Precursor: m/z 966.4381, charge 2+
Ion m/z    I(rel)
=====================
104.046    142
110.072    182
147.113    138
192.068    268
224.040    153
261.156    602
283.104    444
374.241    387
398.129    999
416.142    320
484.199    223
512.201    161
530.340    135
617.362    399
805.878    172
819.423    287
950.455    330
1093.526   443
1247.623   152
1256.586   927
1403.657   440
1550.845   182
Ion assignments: b_4-18 (398.129); y_11 (1256.586); y_2 (261.156); b_3-18 (283.104); y_10 (1093.526); y_12 (1403.657); y_6 (617.362); y_3 (374.241); y_9 (950.455); b_4 (416.142); y_8 (819.423); b_5-17 (512.201); y_1 (147.113)
Candidates, best first:
1. EGNDLFYE[+14.0157]MSDSGVINK, probable, 90%
Modified residues: methylation on E8; Monoisotopic mass: 1930.8619 Da; Bonds covered: 10 of 16; Protein: ATP synthase subunit beta (atpD, P37809); Species: Bacillus subtilis

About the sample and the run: The biological source of the sample is Bacillus subtilis subsp. subtilis str. 168. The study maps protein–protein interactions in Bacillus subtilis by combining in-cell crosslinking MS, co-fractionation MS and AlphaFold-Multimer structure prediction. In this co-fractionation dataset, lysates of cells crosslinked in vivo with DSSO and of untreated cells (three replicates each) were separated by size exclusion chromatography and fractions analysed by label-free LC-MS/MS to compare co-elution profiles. Recorded for this sample: strain: 168. For digestion, trypsin was used. What were the spectra measured on? Q Exactive.